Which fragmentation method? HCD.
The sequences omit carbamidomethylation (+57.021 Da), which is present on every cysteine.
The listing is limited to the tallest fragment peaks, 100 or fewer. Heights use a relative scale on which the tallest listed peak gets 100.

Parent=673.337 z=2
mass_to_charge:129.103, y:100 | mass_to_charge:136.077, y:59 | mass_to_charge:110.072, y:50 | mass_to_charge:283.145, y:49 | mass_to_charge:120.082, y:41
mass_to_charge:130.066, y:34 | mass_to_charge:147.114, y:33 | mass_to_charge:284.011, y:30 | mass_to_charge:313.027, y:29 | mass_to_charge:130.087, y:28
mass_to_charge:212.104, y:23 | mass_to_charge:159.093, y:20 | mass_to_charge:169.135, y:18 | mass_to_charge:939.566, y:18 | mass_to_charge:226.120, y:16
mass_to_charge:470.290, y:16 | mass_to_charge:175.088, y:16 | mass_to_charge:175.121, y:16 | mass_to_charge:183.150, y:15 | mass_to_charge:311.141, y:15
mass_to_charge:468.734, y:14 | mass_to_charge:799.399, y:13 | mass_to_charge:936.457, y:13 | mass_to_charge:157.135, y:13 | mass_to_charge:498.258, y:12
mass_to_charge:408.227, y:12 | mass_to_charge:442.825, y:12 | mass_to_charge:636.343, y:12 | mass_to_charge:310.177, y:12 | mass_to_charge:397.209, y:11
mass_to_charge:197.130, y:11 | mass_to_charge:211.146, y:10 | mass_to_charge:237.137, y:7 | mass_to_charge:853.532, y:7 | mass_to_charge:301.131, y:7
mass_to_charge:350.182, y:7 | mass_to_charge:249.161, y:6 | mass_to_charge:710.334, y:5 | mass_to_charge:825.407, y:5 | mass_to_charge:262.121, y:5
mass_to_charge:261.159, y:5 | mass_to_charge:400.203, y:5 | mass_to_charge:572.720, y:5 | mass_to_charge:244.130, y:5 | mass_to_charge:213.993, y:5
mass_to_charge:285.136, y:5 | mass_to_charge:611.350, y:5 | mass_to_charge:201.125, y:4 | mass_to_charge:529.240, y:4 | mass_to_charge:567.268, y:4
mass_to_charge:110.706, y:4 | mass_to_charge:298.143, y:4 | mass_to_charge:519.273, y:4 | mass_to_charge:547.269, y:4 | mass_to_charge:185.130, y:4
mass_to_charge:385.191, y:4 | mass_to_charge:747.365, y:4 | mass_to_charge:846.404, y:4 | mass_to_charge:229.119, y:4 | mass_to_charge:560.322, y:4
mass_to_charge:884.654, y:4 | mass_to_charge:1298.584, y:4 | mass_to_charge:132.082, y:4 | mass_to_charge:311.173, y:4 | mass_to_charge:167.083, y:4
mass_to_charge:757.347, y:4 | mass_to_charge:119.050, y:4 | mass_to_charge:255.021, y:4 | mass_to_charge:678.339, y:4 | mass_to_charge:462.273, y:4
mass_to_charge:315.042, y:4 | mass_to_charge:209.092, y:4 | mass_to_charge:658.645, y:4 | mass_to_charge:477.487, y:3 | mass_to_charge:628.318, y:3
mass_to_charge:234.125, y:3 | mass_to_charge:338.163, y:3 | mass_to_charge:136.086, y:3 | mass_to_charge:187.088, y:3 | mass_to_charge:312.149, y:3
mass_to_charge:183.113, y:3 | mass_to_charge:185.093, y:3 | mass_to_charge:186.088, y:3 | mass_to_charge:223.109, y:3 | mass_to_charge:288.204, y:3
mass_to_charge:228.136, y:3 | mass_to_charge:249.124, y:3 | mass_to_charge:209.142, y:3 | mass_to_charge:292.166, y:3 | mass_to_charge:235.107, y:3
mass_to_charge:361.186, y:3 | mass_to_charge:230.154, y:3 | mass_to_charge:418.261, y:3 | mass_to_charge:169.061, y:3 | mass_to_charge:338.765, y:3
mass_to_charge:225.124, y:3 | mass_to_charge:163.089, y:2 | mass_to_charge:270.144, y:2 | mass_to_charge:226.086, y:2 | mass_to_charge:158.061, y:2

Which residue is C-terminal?
Lysine, written K.

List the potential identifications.
FYVHYIDFNK
Match probability: 0.99

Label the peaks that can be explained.
mz,ion
147.11,y1
261.16,y2
408.23,y3
636.34,y5
799.40,y6
400.20,y6(2+)
936.46,y7
468.73,y7(2+)
311.14,b2
547.27,b4
710.33,b5
129.10,y1-H2O
130.09,y1-NH3
244.13,y2-NH3
283.15,a2
519.27,a4
529.24,HYID internal
110.07,immonium H
120.08,immonium F
136.08,immonium Y

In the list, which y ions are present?
y1, y2, y3, y5, y6 and y7.

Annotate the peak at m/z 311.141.
What appears at m/z 311.141 is b2, namely the first 2 residues (FY), charge 1+.

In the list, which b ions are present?
b2, b4 and b5.